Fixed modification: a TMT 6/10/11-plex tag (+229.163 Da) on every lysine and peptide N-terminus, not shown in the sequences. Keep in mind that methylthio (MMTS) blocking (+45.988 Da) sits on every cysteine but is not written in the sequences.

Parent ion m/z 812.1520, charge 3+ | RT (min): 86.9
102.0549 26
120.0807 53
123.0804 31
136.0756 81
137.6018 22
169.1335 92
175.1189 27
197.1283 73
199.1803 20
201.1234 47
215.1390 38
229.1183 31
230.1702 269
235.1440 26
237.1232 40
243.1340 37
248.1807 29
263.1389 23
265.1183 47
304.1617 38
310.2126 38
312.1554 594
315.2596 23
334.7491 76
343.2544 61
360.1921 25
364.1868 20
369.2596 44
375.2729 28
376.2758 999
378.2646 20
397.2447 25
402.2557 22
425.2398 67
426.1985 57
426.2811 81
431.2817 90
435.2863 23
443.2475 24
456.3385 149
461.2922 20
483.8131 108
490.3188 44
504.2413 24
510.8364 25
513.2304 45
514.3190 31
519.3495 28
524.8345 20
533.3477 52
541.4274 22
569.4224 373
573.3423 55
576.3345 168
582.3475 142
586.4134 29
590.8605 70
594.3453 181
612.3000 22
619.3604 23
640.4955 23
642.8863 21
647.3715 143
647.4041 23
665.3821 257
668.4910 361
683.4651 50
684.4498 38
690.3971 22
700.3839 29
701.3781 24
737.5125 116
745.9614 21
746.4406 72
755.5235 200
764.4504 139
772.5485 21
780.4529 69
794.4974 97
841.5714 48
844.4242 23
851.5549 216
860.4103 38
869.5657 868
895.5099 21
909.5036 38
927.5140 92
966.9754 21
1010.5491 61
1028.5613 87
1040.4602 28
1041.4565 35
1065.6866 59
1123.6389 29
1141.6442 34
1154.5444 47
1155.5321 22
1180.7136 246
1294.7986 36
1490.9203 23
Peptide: LLIVSNPVDILTYVAW(diox)K [high]
Formula: C110[13C]8H190N22[15N]2O30; Protein match: L-lactate dehydrogenase A chain (Ldha, P06151); Position in protein: 133-149; Taxon: Mus musculus; Precursor neutral mass: 2433.434 Da; Residues the ladder does not order: P7-V8
Fragment assignments: 376.2758 = y1+, 594.3453 = y2+, 665.3821 = y3+, 764.4504 = y4+, 927.5140 = y5+, 1028.5613 = y6+, 1141.6442 = y7+, 343.2544 = b1+, 456.3385 = b2+, 569.4224 = b3+, 668.4910 = b4+, 755.5235 = b5+, 869.5657 = b6+, 1065.6866 = b8+, 1180.7136 = b9+, 576.3345 = y2-H2O+, 647.3715 = y3-H2O+, 746.4406 = y4-H2O+, 1010.5491 = y6-H2O+, 1123.6389 = y7-H2O+, 619.3604 = y8-NH3++, 737.5125 = b5-H2O+, 851.5549 = b6-H2O+, 315.2596 = a1+, 541.4274 = a3+, 640.4955 = a4+, 841.5714 = a6+, 169.1335 = PV-CO internal, 197.1283 = PV internal, 201.1234 = DI-CO internal, 215.1390 = LT internal, 229.1183 = DI internal, 235.1440 = YV-CO internal, 237.1232 = TY-CO internal, 263.1389 = YV internal, 265.1183 = TY internal, 312.1554 = PVD internal, 364.1868 = TYV internal, 425.2398 = PVDI internal, 426.1985 = NPVD internal, 443.2475 = DILT internal, 136.0756 = imm Y, 230.1702 = whole tag

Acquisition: Species of origin: Mus musculus. Sample conditions: strain: C57BL/6J; material: quadriceps muscle; extract: TiO2 phosphopeptide enrichment (acetyl-lysine flow-through); sex: male; mixed groups: young, aged, aged + Corylin, pooled reference. The digestion used trypsin. The mass spectrometer was Orbitrap Fusion Lumos.